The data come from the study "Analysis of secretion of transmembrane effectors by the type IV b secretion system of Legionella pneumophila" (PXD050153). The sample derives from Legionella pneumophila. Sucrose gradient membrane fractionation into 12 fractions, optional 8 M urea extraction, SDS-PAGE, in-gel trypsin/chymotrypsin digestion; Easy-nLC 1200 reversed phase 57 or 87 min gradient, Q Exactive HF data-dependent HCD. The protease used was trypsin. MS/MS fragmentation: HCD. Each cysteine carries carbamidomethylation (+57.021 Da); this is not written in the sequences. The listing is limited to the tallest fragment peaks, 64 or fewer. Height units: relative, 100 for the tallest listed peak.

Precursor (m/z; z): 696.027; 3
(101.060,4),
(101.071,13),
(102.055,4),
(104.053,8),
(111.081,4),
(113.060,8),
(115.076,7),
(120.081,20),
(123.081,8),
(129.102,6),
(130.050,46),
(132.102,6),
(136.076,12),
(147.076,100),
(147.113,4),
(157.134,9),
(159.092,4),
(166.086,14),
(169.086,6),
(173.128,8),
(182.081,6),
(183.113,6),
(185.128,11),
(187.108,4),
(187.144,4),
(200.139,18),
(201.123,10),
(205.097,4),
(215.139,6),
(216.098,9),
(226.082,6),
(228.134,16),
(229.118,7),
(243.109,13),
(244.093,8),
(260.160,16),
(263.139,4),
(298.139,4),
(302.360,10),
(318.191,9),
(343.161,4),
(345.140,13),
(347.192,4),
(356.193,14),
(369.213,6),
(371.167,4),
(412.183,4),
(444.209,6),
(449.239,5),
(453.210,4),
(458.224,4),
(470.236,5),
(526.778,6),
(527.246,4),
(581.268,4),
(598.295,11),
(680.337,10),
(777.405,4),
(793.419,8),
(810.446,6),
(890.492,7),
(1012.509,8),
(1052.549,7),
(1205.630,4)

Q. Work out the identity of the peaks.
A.
m/z 147.08: y1+ +Q
m/z 260.16: y2+ +I
m/z 347.19: y3+ +S
m/z 228.13: b2+ +NL
m/z 356.19: b3+ +Q
m/z 470.24: b4+ +N
m/z 598.30: b5+ +Q
m/z 810.45: b7+ +VL
m/z 1052.55: b9+ +NQ
m/z 130.05: y1-NH3+
m/z 453.21: b4-NH3+
m/z 581.27: b5-NH3+
m/z 680.34: b6-NH3+
m/z 793.42: b7-NH3+
m/z 200.14: a2+
m/z 173.13: int. SI-CO
m/z 183.11: int. SI-H2O
m/z 187.11: int. VS
m/z 187.14: int. IT-CO
m/z 201.12: int. SI
m/z 215.14: int. IT
m/z 216.10: int. TN
m/z 226.08: int. NE-H2O
m/z 229.12: int. EV
m/z 243.11: int. QN
m/z 244.09: int. NE
m/z 343.16: int. NEV
m/z 345.14: int. TNE
m/z 371.17: int. QNQ
m/z 444.21: int. TNEV
m/z 458.22: int. ITNE
m/z 101.07: immonium Q
m/z 102.06: immonium E
m/z 104.05: immonium M

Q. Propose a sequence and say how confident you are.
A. NLQNQVLNQMITNEVSIQ (secure)

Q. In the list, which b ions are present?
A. b2, b3, b4, b5, b7 and b9.

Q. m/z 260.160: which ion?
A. m/z 260.160 corresponds to y2+, i.e. the last 2 residues (IQ), charge 1+.